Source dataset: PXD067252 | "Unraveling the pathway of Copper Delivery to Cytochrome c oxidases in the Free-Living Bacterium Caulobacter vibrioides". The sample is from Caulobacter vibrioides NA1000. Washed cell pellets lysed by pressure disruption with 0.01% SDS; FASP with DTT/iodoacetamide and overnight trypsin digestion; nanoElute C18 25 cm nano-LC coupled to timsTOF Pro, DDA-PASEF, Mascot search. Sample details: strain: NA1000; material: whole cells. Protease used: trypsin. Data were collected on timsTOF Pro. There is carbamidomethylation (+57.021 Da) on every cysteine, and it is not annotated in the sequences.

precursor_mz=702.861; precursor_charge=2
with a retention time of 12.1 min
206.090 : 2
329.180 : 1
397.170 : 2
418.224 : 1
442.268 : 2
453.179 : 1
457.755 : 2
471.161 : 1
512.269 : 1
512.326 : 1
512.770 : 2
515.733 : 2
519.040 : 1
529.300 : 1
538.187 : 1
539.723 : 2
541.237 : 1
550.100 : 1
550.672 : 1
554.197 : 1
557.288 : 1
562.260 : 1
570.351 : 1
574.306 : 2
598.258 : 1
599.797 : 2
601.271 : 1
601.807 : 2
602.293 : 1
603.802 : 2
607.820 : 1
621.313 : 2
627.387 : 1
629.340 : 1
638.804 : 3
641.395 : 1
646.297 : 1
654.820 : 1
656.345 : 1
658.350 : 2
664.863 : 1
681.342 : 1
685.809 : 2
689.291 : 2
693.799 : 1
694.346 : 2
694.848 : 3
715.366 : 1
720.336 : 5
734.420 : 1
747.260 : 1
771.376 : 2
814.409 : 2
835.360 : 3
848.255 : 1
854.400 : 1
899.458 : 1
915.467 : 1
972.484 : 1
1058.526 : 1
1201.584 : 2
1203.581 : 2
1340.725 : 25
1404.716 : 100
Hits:
  KAELKDM(ox)GPSGAGK | 90%
PTMs: oxidation on M7
Chemical formula: C58H101N17O21S
Monoisotopic mass: 1403.7079 Da
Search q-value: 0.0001
Taxon: Caulobacter vibrioides
Observed mass: 1403.707 Da
Residues the ladder does not order: A2-E3, M7-A12, G13-K14
Fragment ions:
206.090 : 2 = ?
329.180 : 1 = b3
397.170 : 2 = ?
418.224 : 1 = ?
442.268 : 2 = b4
453.179 : 1 = ?
457.755 : 2 = ?
471.161 : 1 = ?
512.269 : 1 = ?
512.326 : 1 = ?
512.770 : 2 = ?
515.733 : 2 = ?
519.040 : 1 = ?
529.300 : 1 = ?
538.187 : 1 = ?
539.723 : 2 = ?
541.237 : 1 = ?
550.100 : 1 = ?
550.672 : 1 = ?
554.197 : 1 = ?
557.288 : 1 = ?
562.260 : 1 = ?
570.351 : 1 = b5
574.306 : 2 = ?
598.258 : 1 = ?
599.797 : 2 = ?
601.271 : 1 = ?
601.807 : 2 = ?
602.293 : 1 = ?
603.802 : 2 = ?
607.820 : 1 = ?
621.313 : 2 = ?
627.387 : 1 = ?
629.340 : 1 = ?
638.804 : 3 = y13^2+
641.395 : 1 = ?
646.297 : 1 = ?
654.820 : 1 = ?
656.345 : 1 = ?
658.350 : 2 = ?
664.863 : 1 = ?
681.342 : 1 = ?
685.809 : 2 = ?
689.291 : 2 = ?
693.799 : 1 = ?
694.346 : 2 = precursor-17^2+
694.848 : 3 = precursor-17^2+ iso1
715.366 : 1 = ?
720.336 : 5 = y8
734.420 : 1 = ?
747.260 : 1 = ?
771.376 : 2 = ?
814.409 : 2 = b7-18
835.360 : 3 = y9
848.255 : 1 = ?
854.400 : 1 = ?
899.458 : 1 = y10-64
915.467 : 1 = ?
972.484 : 1 = ?
1058.526 : 1 = y11-18
1201.584 : 2 = b12
1203.581 : 2 = ?
1340.725 : 25 = ?
1404.716 : 100 = precursor